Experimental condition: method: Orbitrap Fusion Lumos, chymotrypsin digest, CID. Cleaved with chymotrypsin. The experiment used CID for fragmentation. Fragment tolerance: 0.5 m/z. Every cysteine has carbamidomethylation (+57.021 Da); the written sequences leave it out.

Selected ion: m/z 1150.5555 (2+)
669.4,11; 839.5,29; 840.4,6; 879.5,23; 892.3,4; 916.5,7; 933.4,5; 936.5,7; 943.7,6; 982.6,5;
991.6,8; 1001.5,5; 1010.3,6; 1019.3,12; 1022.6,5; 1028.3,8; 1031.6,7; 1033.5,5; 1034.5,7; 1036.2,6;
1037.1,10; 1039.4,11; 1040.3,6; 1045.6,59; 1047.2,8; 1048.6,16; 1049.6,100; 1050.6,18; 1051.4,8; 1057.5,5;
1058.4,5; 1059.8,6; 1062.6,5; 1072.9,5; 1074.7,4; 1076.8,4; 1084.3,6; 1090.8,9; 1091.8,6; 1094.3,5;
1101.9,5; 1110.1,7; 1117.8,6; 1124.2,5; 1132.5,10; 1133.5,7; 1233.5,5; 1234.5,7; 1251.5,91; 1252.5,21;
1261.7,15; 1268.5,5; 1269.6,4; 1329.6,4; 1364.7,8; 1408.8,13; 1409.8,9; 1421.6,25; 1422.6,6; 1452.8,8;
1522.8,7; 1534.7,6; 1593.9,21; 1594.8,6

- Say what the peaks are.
  879.5,b8
892.3,y8
936.5,b9
991.6,b19^2
1031.6,b10-18
1039.4,y9
1040.3,y9 isotope
1045.6,y19^2
1048.6,b20^2
1049.6,b10
1050.6,b10 isotope
1233.5,y11-18
1234.5,y11-17
1251.5,y11
1252.5,y11 isotope
1261.7,b12
1364.7,y12
1408.8,b13
1409.8,b13 isotope
1421.6,y13
1422.6,y13 isotope
1522.8,b14
1534.7,y14
1593.9,b15
1594.8,b15 isotope

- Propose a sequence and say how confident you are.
  PLPKSDQIGLPDFNAGAMENW
Certainty: 0.99

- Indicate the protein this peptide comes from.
  Aminopeptidase N (ANPEP, P15144), residues 337 to 357.

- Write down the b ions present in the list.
  b8, b9, b10, b12, b13, b14, b15, b19 and b20.

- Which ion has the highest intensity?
  The ion b10 gives the peak at m/z 1049.6; it corresponds to the first 10 residues (PLPKSDQIGL), charge 1+.

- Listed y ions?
  y8, y9, y11, y12, y13, y14 and y19.